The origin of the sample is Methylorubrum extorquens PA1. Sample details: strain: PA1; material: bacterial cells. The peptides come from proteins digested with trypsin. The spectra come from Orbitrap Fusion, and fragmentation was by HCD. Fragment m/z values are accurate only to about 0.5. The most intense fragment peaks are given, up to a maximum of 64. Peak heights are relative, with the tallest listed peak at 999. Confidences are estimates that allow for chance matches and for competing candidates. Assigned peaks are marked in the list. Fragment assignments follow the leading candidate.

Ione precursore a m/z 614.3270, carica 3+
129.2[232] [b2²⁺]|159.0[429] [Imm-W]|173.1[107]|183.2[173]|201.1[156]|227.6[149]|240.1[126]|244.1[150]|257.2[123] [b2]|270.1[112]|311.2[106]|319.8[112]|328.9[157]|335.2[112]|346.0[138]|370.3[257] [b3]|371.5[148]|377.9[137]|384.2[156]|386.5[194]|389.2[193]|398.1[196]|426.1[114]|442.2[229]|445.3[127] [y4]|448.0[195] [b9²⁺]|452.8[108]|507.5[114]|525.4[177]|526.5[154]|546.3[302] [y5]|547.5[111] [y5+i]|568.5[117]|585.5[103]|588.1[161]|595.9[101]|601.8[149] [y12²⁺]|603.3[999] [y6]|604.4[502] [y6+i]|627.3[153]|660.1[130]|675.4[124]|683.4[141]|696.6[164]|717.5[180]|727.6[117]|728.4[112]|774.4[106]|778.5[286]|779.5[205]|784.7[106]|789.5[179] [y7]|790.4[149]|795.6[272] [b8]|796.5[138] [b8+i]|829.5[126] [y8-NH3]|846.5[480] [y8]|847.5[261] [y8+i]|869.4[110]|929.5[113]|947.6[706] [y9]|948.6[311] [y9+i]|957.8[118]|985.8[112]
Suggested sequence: QKIPGDGVVTGWGTVNGR, 0.99
Modifications: none
Molecular formula: C80H129N25O25
Mass error: +0.0 ppm
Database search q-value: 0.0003
Precursor neutral mass: 1839.959 Da
Order not shown by the fragments: Q1-K2, P4-D6, G7-V8, V15-R18